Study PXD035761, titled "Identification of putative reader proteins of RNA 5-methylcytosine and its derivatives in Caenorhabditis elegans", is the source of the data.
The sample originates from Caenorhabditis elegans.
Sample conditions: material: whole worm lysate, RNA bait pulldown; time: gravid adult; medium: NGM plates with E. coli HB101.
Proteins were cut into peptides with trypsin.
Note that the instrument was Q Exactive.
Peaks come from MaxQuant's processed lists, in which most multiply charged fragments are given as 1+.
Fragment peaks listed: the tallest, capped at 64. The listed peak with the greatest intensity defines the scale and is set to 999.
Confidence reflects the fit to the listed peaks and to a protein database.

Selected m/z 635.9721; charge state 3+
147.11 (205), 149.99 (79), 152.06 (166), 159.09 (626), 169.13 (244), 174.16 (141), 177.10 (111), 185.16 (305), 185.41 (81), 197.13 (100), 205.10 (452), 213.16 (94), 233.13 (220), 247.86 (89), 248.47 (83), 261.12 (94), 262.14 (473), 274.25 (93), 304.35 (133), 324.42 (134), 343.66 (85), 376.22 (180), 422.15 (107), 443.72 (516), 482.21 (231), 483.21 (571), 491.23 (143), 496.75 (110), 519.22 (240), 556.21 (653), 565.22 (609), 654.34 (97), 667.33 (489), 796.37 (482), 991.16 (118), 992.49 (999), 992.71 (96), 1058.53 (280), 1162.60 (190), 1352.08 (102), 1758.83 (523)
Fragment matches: 147.11 is y1+ | 159.09 is Imm-W | 169.13 is internal-PV-CO | 177.10 is a2+ | 197.13 is internal-PV | 205.10 is b2+ | 262.14 is y2+ | 422.15 is internal-EYE | 496.75 is y8++ | 667.33 is y5+ | 796.37 is y6+ | 992.49 is y8+ | 1162.60 is y10+ | 1758.83 is y15+
Peptide candidates:
- FGWDTHGLPVEYEIDK: 99%
Backbone bonds with an ion: 8 of 15 | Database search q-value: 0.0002 | Taxon: Caenorhabditis elegans | Residues the ladder does not order: W3-H6, G7-L8, P9-V10, Y12-I14